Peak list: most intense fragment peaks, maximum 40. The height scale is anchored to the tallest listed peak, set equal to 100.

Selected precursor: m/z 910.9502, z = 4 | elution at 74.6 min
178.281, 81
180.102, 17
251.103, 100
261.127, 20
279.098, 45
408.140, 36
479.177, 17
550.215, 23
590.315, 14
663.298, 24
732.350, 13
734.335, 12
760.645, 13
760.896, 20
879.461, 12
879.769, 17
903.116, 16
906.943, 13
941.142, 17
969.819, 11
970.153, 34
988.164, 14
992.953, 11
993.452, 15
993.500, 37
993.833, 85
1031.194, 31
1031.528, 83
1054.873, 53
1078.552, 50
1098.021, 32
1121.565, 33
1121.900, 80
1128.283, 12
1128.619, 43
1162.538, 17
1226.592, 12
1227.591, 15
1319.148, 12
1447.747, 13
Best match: DYEAALASLAALKEPIDAYFDHTM(ox)VIADNESLK 90%
Calculated monoisotopic mass: 3639.7654 Da
Precursor error: +1.7 ppm
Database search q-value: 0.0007
Organism: Bacillus subtilis
Measured neutral mass: 3639.772 Da
Fragment assignments: a2 (251.103), b2 (279.098), b3 (408.140), b4 (479.177), b5 (550.215), y5 (590.315), b6 (663.298), y19+++ (732.350), b7 (734.335), y24+++ (903.116), y26+++ (969.819), y26+++ M+1 (970.153), y17++ (992.953), y17++ M+1 (993.452), y27+++ (993.500), y27+++ M+1 (993.833), y28+++ (1031.194), y28+++ M+1 (1031.528), y29+++ (1054.873), y30+++ (1078.552), y19++ (1098.021), y31+++ (1121.565), y31+++ M+1 (1121.900), y20++ (1162.538), y21++ (1226.592)

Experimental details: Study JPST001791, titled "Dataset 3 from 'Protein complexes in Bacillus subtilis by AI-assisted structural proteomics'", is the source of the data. The sample derives from Bacillus subtilis subsp. subtilis str. 168. Sample details: strain: 168; material: cells, soluble proteome; treatment: in-cell crosslinking with DSSO; extract: crosslinked peptides enriched by cation exchange and size exclusion chromatography. Peptides were produced with trypsin as the protease. Run on Orbitrap Fusion Lumos.